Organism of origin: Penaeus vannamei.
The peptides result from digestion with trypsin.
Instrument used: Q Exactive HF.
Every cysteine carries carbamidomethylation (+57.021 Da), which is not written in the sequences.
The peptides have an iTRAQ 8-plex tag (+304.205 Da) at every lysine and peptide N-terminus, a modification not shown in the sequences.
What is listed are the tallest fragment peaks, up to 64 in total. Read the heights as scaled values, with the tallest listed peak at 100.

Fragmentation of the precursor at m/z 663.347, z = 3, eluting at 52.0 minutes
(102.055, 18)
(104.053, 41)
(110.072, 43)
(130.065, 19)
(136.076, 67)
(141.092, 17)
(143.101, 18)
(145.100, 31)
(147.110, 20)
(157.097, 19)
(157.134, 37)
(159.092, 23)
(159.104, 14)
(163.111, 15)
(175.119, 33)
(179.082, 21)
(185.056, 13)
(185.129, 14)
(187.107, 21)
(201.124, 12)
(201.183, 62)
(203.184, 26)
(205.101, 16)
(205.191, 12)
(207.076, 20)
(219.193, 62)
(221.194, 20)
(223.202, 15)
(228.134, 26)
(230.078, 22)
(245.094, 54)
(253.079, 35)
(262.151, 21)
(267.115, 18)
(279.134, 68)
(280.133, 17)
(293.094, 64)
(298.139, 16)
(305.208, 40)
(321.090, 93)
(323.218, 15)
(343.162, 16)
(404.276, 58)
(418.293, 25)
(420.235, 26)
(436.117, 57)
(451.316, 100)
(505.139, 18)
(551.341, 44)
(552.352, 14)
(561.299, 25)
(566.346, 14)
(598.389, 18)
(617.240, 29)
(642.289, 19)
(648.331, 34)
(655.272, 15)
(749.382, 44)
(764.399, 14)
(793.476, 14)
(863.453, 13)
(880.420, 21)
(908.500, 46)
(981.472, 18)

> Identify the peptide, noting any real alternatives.
VFIEDVTMTSGIESR
P(correct): 99%
Alternatives: none

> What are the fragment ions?
imm(E) at 102.055; imm(M) at 104.053; y1 at 175.119; y2 at 262.151; y5 at 561.299; y6 at 648.331; y7 at 749.382; b4 at 793.476; y8 at 880.420; b5 at 908.500; y9 at 981.472